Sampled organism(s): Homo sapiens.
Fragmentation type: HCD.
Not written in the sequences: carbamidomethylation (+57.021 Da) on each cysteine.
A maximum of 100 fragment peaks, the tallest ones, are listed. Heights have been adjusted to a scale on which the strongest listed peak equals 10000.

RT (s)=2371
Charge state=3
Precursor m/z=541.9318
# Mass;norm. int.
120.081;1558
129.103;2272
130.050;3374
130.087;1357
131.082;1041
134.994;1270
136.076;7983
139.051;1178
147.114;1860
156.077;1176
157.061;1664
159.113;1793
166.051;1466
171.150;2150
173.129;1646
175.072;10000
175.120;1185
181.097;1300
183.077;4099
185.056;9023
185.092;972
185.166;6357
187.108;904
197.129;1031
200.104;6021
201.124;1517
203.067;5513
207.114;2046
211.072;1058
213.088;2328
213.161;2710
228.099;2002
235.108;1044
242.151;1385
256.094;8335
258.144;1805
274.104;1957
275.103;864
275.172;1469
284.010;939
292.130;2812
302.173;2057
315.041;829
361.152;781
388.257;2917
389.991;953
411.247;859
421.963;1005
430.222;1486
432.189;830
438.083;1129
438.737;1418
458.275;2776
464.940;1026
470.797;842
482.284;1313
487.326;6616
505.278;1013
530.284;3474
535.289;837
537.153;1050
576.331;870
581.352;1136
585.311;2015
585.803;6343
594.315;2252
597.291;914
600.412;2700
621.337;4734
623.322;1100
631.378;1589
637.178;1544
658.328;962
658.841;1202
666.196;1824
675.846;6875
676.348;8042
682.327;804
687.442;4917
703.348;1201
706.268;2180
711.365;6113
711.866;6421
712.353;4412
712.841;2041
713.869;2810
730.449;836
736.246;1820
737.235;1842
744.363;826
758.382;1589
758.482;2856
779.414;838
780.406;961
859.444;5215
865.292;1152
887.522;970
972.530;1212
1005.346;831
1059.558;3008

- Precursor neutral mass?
  Result 1622.774 Da; calc: (m/z − 1.00728) × 3.

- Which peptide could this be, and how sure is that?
  DSAYQSITHYRPVS
Confidence: high, 99%

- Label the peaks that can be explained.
  136.076 → imm(Y)
175.072 → a_2
185.056 → b_2-H2O
187.108 → y_2-H2O
203.067 → b_2
256.094 → b_3-H2O
274.104 → b_3
302.173 → y_3
430.222 → y_7 2+
458.275 → y_4
530.284 → y_9 2+
585.311 → y_10-H2O 2+
585.803 → y_10-NH3 2+
594.315 → y_10 2+
621.337 → y_5
675.846 → y_11 2+
676.348 → y_11 2+ 13C
711.365 → y_12 2+
711.866 → y_12 2+ 13C
859.444 → y_7
972.530 → y_8
1059.558 → y_9

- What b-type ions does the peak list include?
  b2 and b3.

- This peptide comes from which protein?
  Emerin (EMD, P50402), residues 158 to 171.

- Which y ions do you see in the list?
  y3, y4, y5, y7, y8, y9, y10, y11 and y12.

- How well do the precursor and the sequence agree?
  Error +2.9 ppm vs. calculated m/z 541.9302.